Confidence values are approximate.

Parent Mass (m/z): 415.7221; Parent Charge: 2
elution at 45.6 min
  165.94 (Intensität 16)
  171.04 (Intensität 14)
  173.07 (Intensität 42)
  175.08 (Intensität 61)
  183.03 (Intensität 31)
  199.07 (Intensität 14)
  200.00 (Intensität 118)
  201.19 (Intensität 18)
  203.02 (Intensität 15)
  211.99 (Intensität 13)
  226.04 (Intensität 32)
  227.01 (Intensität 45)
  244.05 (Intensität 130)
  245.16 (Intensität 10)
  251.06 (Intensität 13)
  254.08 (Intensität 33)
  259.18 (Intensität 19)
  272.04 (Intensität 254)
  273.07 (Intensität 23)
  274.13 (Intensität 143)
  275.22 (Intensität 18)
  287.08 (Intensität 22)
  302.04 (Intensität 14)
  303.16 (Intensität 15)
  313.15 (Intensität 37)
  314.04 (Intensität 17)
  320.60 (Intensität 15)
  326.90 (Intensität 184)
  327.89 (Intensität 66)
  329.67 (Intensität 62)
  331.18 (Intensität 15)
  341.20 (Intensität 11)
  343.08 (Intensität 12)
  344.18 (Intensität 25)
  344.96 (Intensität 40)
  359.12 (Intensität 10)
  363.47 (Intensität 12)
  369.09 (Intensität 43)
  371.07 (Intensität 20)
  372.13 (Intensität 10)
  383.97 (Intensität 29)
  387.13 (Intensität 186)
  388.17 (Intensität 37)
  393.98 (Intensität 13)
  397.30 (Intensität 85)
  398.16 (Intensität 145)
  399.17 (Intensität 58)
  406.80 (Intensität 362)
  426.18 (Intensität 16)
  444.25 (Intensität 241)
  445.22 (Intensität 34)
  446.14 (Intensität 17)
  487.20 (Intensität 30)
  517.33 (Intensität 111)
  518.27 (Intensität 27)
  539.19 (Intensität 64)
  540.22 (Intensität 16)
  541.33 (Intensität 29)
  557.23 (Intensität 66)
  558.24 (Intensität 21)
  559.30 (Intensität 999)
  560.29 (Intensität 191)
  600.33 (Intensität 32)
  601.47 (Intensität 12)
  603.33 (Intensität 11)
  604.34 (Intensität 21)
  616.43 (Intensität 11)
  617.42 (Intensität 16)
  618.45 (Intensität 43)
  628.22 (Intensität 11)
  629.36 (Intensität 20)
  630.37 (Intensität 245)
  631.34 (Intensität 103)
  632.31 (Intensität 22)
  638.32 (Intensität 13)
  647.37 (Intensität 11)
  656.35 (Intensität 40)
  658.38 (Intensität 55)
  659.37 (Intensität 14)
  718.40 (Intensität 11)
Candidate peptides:
* DGVN(deam)GIVR (fairly high, 95%)
Calculated mass: 829.4294 Da
Error: +0.3 ppm
Explained intensity: 60%
Backbone bonds with an ion: 5 of 7
Protein: Aminopeptidase (HNR31_001884, A0A7W0C037)
Residues the ladder does not order: D1-G2, G5-I6
Peak labels: 173.07 = b2, 175.08 = y1, 244.05 = a3, 254.08 = b3-H2O, 272.04 = b3, 274.13 = y2, 329.67 = y6++, 369.09 = b4-H2O, 387.13 = b4, 388.17 = b4 isotope, 406.80 = precursor-H2O++, 444.25 = y4, 445.22 = y4 isotope, 539.19 = b6-H2O, 541.33 = y5-H2O, 557.23 = b6, 558.24 = b6 isotope, 559.30 = y5, 560.29 = y5 isotope, 656.35 = b7, 658.38 = y6, 659.37 = y6 isotope

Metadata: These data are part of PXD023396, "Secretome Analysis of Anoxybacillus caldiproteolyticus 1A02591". Organism(s): Thermaerobacillus caldiproteolyticus. The protein sample was treated with trypsin for digestion. Instrument: LTQ Orbitrap Elite (fragmentation by CID). Fragment tolerance: 0.5 m/z.